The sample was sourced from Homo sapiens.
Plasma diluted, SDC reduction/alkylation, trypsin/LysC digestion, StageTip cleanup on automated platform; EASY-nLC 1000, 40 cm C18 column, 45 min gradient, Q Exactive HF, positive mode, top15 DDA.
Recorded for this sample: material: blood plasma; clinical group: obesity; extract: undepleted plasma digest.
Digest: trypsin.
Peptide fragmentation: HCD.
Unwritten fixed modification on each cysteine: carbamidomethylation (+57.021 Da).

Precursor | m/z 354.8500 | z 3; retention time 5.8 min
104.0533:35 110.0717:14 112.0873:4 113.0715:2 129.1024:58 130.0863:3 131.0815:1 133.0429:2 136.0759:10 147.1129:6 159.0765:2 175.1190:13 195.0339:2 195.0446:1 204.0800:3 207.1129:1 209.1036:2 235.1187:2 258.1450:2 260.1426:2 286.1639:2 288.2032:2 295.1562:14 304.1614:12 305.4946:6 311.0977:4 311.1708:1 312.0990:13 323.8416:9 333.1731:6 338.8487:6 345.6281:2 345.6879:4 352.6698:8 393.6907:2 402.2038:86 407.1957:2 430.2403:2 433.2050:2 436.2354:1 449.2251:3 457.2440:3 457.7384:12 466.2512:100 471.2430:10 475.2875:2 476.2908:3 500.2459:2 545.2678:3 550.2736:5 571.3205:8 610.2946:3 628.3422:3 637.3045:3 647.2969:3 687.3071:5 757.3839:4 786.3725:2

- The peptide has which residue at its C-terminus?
  R, that is, arginine.

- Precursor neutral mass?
  Neutral mass = 3 × (m/z − 1.00728) = 1061.528 Da.

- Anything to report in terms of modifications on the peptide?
  No, nothing to report.

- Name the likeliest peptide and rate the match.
  MKVDREER
Chance of being right: 0.99

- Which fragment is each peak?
  466.2512 = y7++, 402.2038 = y6++, 104.0533 = M immonium, 295.1562 = y4++, 175.1190 = y1+, 457.7384 = y7-NH3++, 304.1614 = y2+, 352.6698 = y5++, 687.3071 = y5-NH3+, 112.0873 = R-NH3 immonium, 457.2440 = y7-H2O++, 500.2459 = int VDRE, 393.6907 = y6-NH3++, 786.3725 = y6-NH3+, 433.2050 = y3+, 260.1426 = b2+, 311.1708 = y7+++